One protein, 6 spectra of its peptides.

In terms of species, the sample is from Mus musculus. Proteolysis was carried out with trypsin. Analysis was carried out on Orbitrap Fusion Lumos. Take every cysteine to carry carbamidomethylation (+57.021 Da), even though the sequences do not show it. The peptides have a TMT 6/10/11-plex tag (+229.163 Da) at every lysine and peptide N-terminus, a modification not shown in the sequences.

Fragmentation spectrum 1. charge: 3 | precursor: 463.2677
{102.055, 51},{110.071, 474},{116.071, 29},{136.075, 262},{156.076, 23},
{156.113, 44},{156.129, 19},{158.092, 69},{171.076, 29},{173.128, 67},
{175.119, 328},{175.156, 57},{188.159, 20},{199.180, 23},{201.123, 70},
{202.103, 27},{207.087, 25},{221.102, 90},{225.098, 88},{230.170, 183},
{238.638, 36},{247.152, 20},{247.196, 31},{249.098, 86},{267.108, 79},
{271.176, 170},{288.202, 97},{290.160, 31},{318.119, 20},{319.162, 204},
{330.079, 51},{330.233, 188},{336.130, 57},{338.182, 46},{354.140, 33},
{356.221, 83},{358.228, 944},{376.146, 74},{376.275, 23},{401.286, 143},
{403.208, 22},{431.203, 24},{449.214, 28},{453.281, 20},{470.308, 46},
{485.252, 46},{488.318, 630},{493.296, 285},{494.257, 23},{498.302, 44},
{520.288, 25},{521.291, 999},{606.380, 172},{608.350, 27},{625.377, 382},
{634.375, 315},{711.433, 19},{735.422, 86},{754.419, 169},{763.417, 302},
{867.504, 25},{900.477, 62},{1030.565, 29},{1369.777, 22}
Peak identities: 175.119 [y1]; 288.202 [y2]; 401.286 [y3]; 488.318 [y4]; 625.377 [y5]; 754.419 [y6]; 867.504 [y7]; 1030.565 [y8]; 358.228 [b1]; 521.291 [b2]; 634.375 [b3]; 763.417 [b4]; 900.477 [b5]; 494.257 [b6²⁺]; 158.092 [y1-NH3]; 271.176 [y2-NH3]; 470.308 [y4-H2O]; 608.350 [y5-NH3]; 485.252 [b6-H2O²⁺]; 330.233 [a1]; 493.296 [a2]; 606.380 [a3]; 735.422 [a4]; 173.128 [internal SI-CO]; 201.123 [internal SI]; 207.087 [internal HS-H2O]; 225.098 [internal HS]; 249.098 [internal EH-H2O]; 267.108 [internal EH]; 336.130 [internal EHS-H2O]; 338.182 [internal HSI]; 354.140 [internal EHS]; 102.055 [Imm-E]; 110.071 [Imm-H]; 136.075 [Imm-Y]; 230.170 [whole tag]
Suggested sequence: QYIEHSILR (near certain)

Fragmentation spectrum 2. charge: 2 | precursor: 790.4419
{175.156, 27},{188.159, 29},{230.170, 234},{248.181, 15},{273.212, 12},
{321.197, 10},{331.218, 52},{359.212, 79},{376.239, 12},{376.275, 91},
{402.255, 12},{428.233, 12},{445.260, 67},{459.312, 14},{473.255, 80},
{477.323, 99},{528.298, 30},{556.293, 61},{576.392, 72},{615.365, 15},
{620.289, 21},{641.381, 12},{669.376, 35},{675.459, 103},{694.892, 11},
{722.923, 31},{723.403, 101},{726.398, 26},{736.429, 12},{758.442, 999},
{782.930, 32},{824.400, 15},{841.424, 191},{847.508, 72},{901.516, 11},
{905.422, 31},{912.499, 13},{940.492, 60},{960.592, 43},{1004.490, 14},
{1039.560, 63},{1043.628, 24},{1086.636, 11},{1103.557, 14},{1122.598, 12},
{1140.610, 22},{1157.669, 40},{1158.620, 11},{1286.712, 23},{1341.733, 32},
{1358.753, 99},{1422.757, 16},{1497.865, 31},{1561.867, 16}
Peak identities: 376.275 [y1]; 477.323 [y2]; 576.392 [y3]; 675.459 [y4]; 847.508 [y6]; 960.592 [y7]; 359.212 [b1]; 473.255 [b2]; 620.289 [b3]; 905.422 [b6]; 1004.490 [b7]; 1103.557 [b8]; 459.312 [y2-H2O]; 1043.628 [y8-CH4SO]; 1157.669 [y9-CH4SO]; 556.293 [b3-CH4SO]; 669.376 [b4-CH4SO]; 726.398 [b5-CH4SO]; 841.424 [b6-CH4SO]; 940.492 [b7-CH4SO]; 1039.560 [b8-CH4SO]; 1140.610 [b9-CH4SO]; 331.218 [a1]; 445.260 [a2]; 758.442 [parent-CH4SO²⁺]; 230.170 [whole tag]
Suggested sequence: ENM[Oxidation]LGDVVTK (near certain)

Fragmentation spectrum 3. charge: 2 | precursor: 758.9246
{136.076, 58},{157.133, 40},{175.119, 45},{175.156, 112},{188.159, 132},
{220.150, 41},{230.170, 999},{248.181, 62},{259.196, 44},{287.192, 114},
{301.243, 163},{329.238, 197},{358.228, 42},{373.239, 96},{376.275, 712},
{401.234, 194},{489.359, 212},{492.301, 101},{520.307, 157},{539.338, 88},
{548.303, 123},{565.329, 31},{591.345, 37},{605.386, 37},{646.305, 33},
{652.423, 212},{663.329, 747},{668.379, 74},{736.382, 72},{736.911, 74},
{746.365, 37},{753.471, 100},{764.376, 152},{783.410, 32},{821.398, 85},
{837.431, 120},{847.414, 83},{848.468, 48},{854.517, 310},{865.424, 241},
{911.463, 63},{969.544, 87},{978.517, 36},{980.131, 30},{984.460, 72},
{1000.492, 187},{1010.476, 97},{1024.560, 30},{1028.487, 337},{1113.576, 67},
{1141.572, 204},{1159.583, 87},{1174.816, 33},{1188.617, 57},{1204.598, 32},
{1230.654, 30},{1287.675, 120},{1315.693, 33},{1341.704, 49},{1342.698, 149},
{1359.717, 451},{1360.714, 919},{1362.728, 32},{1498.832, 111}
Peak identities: 376.275 [y1]; 489.359 [y2]; 652.423 [y3]; 753.471 [y4]; 854.517 [y5]; 969.544 [y6]; 1230.654 [y8]; 287.192 [b1]; 401.234 [b2]; 548.303 [b3]; 663.329 [b4]; 764.376 [b5]; 865.424 [b6]; 1028.487 [b7]; 1141.572 [b8]; 646.305 [b4-NH3]; 746.365 [b5-H2O]; 847.414 [b6-H2O]; 1010.476 [b7-H2O]; 259.196 [a1]; 373.239 [a2]; 520.307 [a3]; 736.382 [a5]; 837.431 [a6]; 1000.492 [a7]; 1113.576 [a8]; 136.076 [Imm-Y]; 230.170 [whole tag]
Suggested sequence: GNFDTTYIK (near certain)

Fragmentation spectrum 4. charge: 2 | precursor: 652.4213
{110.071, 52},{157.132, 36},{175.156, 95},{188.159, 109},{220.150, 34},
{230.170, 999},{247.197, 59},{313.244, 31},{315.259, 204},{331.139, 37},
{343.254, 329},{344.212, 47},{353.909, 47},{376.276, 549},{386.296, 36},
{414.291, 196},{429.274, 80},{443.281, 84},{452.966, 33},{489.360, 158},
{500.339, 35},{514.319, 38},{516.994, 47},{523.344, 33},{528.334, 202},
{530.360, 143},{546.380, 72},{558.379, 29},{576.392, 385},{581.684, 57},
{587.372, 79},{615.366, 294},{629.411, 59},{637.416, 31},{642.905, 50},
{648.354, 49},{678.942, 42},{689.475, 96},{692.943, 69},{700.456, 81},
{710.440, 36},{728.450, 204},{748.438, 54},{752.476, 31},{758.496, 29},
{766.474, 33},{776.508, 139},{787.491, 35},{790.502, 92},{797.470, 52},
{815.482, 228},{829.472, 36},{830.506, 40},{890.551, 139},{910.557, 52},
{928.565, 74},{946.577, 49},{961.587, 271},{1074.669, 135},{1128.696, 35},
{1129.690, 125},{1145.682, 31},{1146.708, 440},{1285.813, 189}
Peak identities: 376.276 [y1]; 489.360 [y2]; 576.392 [y3]; 689.475 [y4]; 776.508 [y5]; 890.551 [y6]; 961.587 [y7]; 343.254 [b1]; 414.291 [b2]; 528.334 [b3]; 615.366 [b4]; 728.450 [b5]; 815.482 [b6]; 928.565 [b7]; 558.379 [y3-H2O]; 758.496 [y5-H2O]; 710.440 [b5-H2O]; 797.470 [b6-H2O]; 910.557 [b7-H2O]; 315.259 [a1]; 386.296 [a2]; 500.339 [a3]; 587.372 [a4]; 700.456 [a5]; 787.491 [a6]; 230.170 [whole tag]
Suggested sequence: LANSISLK (near certain)

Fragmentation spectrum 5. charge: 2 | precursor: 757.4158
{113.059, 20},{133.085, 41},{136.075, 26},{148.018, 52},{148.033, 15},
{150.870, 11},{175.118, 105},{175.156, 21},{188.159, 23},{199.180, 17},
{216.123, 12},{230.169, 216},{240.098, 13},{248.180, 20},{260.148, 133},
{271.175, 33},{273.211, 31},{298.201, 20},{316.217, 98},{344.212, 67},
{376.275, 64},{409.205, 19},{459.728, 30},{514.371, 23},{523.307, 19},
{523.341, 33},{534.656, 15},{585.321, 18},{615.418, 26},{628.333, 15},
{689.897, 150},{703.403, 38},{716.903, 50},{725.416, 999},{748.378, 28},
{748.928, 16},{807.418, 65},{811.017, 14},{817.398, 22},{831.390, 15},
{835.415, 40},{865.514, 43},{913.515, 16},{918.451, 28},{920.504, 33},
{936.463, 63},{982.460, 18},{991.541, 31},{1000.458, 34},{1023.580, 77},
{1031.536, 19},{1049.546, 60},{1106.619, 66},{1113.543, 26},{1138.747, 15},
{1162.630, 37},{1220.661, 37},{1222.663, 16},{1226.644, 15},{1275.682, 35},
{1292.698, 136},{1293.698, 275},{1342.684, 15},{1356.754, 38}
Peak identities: 175.118 [y1]; 514.371 [y4]; 615.418 [y5]; 865.514 [y7]; 1023.580 [y9]; 344.212 [b1]; 1000.458 [b7]; 1113.543 [b8]; 271.175 [y2-NH3]; 1106.619 [y10-CH4SO]; 585.321 [b4-CH4SO]; 748.378 [b5-CH4SO]; 835.415 [b6-CH4SO]; 936.463 [b7-CH4SO]; 1049.546 [b8-CH4SO]; 1162.630 [b9-CH4SO]; 316.217 [a1]; 725.416 [parent-CH4SO²⁺]; 136.075 [Imm-Y]; 230.169 [whole tag]
Suggested sequence: NM[Oxidation]GTYSTLLIR (near certain)

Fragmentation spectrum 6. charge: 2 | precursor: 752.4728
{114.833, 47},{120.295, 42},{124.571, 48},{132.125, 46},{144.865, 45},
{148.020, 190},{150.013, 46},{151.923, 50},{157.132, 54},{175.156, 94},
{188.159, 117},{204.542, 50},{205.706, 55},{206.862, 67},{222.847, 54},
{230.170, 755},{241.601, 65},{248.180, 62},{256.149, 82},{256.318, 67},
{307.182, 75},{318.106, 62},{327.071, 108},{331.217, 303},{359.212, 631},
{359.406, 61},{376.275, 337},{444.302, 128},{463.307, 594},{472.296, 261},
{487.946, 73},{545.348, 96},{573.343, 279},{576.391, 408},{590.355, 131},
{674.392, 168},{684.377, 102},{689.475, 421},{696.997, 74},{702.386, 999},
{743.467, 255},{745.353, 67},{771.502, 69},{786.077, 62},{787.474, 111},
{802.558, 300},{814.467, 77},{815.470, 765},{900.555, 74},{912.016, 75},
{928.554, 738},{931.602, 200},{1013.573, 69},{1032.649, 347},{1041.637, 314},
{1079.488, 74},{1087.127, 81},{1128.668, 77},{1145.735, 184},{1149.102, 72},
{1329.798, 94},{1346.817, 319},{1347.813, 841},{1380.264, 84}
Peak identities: 376.275 [y1]; 463.307 [y2]; 576.391 [y3]; 689.475 [y4]; 802.558 [y5]; 931.602 [y6]; 1032.649 [y7]; 1145.735 [y8]; 359.212 [b1]; 472.296 [b2]; 573.343 [b3]; 702.386 [b4]; 815.470 [b5]; 928.554 [b6]; 1041.637 [b7]; 1128.668 [b8]; 684.377 [b4-H2O]; 331.217 [a1]; 444.302 [a2]; 545.348 [a3]; 674.392 [a4]; 787.474 [a5]; 900.555 [a6]; 743.467 [parent-H2O²⁺]; 230.170 [whole tag]
Suggested sequence: ELTELLLSK (near certain)

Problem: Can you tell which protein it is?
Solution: Sterile alpha motif domain-containing protein 9-like (Samd9l, Q69Z37).